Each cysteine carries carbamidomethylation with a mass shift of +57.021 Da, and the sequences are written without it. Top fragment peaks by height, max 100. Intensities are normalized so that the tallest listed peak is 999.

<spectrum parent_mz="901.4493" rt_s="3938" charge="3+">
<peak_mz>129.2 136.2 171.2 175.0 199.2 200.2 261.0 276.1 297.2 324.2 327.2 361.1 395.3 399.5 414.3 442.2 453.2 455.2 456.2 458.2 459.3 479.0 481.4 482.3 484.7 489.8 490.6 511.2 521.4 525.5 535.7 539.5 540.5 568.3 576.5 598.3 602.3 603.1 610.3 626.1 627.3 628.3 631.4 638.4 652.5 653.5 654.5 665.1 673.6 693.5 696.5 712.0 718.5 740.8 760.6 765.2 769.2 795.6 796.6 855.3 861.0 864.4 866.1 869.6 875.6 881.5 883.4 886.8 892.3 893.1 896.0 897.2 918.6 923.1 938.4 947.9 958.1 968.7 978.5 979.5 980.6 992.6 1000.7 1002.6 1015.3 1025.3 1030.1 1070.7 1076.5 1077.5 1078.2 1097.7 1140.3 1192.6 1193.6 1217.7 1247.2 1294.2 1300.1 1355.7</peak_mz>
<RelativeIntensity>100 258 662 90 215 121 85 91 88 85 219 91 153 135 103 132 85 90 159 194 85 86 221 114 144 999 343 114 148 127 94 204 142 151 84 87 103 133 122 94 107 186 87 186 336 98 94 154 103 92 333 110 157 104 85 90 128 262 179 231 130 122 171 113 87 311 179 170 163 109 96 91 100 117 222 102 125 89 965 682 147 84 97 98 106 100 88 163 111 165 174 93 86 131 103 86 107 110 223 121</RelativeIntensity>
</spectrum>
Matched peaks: y2 +TR at 276.1; y5 +YNV at 652.5; y7 +ND at 881.5; y8 +P at 978.5; y8++ at 489.8; y9 +V at 1077.5; y10 +D at 1192.6; y11 +Y at 1355.7; b2 +VV at 199.2; b5 +VGS at 442.2; b19++ at 968.7; b7-H2O at 638.4; a2 at 171.2; imm Y at 136.2; y5 13C at 653.5; y8 13C at 979.5; y10 13C at 1193.6
Top hit: VVVGSTLPSSGVTYYDVPNDYNVTR (prob. 0.90)
Mods: none; Precursor error: +0.9 ppm; Explained intensity: 34%; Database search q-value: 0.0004; Protein: DUF1236 domain-containing protein (BK022_06895, A0A1S1P7H2); Residues: 88-112; Taxon: Methylorubrum extorquens; Residues whose order the peaks leave open: V3-S5, T6-Y14, Y21-V23, T24-R25

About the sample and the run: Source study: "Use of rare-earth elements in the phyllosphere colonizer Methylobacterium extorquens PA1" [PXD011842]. The sample material stems from Methylorubrum extorquens PA1. Experimental condition: strain: PA1; material: bacterial cells; setting: in planta (Arabidopsis thaliana phyllosphere). Digested with trypsin. The measurements used Orbitrap Fusion as the mass spectrometer and HCD for fragmentation. Fragment m/z values are accurate only to about 0.5.